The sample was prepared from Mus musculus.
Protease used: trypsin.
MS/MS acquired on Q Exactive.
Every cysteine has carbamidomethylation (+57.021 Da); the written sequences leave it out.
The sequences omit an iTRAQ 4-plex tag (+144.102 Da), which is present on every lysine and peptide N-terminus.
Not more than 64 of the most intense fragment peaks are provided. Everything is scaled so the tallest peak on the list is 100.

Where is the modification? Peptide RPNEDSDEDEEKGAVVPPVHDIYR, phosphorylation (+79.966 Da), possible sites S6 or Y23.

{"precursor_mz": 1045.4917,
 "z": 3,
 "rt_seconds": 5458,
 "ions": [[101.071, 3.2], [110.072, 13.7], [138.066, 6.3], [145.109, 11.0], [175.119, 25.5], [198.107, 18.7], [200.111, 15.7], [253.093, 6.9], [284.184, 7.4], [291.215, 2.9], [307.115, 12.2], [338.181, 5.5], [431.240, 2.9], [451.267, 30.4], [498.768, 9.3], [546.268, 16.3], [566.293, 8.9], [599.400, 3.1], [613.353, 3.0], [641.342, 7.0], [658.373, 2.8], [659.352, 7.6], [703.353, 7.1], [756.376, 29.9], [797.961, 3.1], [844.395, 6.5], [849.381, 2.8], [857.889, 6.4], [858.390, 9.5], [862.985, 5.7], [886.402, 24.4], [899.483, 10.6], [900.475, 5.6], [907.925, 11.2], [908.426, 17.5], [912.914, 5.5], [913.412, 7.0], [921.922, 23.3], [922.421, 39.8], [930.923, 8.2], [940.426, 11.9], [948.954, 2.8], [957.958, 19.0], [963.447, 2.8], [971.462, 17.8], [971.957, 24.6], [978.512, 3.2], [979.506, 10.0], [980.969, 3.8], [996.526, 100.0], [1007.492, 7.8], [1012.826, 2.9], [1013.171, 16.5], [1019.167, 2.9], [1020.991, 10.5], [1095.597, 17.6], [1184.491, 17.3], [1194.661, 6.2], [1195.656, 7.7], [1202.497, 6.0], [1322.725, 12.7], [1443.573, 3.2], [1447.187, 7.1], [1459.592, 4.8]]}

The modification resides on S6; written in full, RPNEDS[+79.9663]DEDEEKGAVVPPVHDIYR. Localization to S6 is in line with y3 at 451.267, y8 at 996.526 and y9 at 1095.597; localization to Y23 is not.

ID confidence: 0.99
Annotation: 110.07: immonium H | 145.11: tag ion | 175.12: y1 | 253.09: HD internal | 338.18: y2 | 431.24: PPVH internal | 451.27: y3 | 498.77: y8^2+ | 546.27: PPVHD internal | 566.29: y4 | 659.35: PPVHDI internal | 703.35: y5 | 756.38: b5 | 797.96: y13^2+ | 857.89: b12-H3PO4^2+ | 858.39: b12-H3PO4^2+ iso1 | 886.40: b13-H3PO4^2+ | 899.48: y7 | 921.92: b14-H3PO4^2+ | 922.42: b14-H3PO4^2+ iso1 | 940.43: b7-H3PO4 | 971.46: b15-H3PO4^2+ | 971.96: b15-H3PO4^2+ iso1 | 978.51: y8-H2O | 979.51: y8-NH3 | 996.53: y8 | 1020.99: b16-H3PO4^2+ | 1095.60: y9 | 1184.49: b9-H3PO4 | 1194.66: y10 | 1195.66: y10 iso1 | 1322.73: y12